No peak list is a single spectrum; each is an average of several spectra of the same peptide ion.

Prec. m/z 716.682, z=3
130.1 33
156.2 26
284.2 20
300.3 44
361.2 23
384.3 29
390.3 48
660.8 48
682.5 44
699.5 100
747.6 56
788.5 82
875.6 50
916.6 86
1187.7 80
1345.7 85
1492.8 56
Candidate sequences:
1. DLAGSNVFGTHSSSVEAVQSR, about even, 60%
2. other, about even, 40%
Marked peaks:
- 300.3: b3
- 390.3: y3
- 788.5: y7
- 875.6: y8

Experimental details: Material from Zea mays was analysed. Fragmented by HCD. Low-resolution MS/MS; allow 0.5 m/z on fragment masses.